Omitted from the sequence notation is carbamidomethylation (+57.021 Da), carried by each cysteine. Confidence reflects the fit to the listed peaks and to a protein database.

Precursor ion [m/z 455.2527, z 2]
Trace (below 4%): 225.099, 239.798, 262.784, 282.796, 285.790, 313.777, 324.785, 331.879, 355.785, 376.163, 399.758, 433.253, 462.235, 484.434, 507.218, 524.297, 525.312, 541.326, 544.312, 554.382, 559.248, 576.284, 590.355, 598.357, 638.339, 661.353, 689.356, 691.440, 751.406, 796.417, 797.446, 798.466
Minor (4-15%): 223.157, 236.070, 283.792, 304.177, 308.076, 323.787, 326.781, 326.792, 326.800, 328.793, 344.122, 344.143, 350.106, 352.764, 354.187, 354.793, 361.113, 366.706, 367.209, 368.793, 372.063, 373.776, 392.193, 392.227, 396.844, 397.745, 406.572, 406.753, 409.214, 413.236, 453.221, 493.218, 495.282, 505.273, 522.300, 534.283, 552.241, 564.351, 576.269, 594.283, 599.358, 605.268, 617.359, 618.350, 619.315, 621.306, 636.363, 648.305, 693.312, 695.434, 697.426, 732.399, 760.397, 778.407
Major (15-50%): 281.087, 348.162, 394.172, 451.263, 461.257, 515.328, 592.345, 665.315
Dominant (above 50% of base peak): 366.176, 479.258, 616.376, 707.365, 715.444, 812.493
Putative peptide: IDHILDAL
Match probability: 0.99
Close rivals: nothing close
Formula: C41H68N10O13
Calculated mass: 908.4967 Da
Share of listed intensity explained: 32%
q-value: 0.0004
Protein's organism: Bos taurus
Order taken from the database: D2-H3
What each peak is: 348.162 = b3-H2O | 354.187 = b6++ | 366.176 = b3 | 413.236 = y4-H2O | 451.263 = a4 | 479.258 = b4 | 564.351 = a5 | 592.345 = b5 | 689.356 = b6-H2O | 707.365 = b6 | 760.397 = b7-H2O | 778.407 = b7 | 796.417 = y7

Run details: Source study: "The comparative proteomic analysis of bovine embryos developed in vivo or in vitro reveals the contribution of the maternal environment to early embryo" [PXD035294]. The origin of the sample is Bos taurus. Sample details: material: pool of 4 embryos; time: 8-12 cell stage. Proteins were cut into peptides with trypsin. Note that the instrument was timsTOF.